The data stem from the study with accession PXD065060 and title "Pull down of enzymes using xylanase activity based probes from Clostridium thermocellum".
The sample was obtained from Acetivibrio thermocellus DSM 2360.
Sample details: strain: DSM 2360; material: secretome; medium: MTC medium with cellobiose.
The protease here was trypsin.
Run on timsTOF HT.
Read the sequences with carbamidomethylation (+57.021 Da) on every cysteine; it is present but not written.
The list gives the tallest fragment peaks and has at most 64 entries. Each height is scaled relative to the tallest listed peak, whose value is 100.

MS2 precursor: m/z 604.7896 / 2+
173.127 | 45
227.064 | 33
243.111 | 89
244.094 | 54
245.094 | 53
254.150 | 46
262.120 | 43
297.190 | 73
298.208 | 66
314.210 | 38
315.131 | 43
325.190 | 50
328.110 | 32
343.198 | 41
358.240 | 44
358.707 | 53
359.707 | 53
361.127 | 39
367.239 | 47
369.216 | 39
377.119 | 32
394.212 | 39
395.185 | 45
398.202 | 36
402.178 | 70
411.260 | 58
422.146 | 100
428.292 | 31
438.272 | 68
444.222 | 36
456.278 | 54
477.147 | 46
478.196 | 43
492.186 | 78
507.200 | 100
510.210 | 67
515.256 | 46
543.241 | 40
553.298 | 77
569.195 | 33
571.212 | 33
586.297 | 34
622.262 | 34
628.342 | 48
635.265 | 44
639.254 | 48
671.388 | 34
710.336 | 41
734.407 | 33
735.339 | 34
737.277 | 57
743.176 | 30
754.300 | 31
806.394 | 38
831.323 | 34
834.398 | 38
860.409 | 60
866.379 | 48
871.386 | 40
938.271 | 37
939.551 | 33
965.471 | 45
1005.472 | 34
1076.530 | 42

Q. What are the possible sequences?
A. AASILNFCAQN
Match probability: 99%
Lower-ranked matches: none

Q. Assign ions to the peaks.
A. 244.09 y2-NH3, 315.13 y3-NH3, 325.19 b4-H2O, 343.20 b4, 422.15 int(NFC), 438.27 b5-H2O, 456.28 b5, 492.19 y4, 507.20 int(FCAQ), 553.30 b6-NH3, 639.25 y5, 860.41 b8-NH3, 866.38 y7, 1076.53 b10

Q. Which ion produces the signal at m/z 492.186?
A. The annotation at m/z 492.186 is y4, which stands for the last 4 residues (CAQN), charge 1+.

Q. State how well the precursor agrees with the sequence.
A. The theoretical m/z is 604.7901, which gives an error of -0.8 ppm.

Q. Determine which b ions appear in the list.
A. b4, b5 and b10.